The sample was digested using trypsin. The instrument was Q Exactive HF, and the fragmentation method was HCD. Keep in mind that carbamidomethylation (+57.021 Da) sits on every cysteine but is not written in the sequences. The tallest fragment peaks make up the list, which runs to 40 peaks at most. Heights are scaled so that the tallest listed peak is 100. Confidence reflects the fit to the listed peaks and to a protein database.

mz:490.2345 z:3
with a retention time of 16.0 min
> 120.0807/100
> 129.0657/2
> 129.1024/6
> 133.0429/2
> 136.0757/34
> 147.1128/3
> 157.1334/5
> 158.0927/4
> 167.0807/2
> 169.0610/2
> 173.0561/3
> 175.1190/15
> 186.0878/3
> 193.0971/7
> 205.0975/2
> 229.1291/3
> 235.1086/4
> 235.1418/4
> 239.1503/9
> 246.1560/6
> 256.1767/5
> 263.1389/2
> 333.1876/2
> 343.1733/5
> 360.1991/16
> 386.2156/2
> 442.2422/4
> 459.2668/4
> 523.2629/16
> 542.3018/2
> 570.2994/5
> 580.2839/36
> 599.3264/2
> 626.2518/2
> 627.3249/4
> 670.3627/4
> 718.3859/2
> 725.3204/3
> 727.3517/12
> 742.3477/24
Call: VREGQGDFGYNAR
Estimated confidence: secure
Elemental formula: C62H93N21O21
Precursor error: -2.6 ppm
Intensity explained: 85%
Bonds covered: 10 of 12
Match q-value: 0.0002
Precursor neutral mass: 1467.682 Da
Stretches of unproven order: V1-R2, E3-G4
Annotated peaks: b2-NH3^2 at 120.0807, Y immonium at 136.0757, y1-NH3 at 158.0927, GD internal at 173.0561, y1 at 175.1190, GQ internal at 186.0878, FG internal at 205.0975, y2-NH3 at 229.1291, b2-NH3 at 239.1503, y2 at 246.1560, b2 at 256.1767, y3-NH3 at 343.1733, y3 at 360.1991, b4 at 442.2422, y4 at 523.2629, a5 at 542.3018, b5 at 570.2994, y5 at 580.2839, a6 at 599.3264, b6 at 627.3249, b7-NH3 at 725.3204, y6 at 727.3517, b7 at 742.3477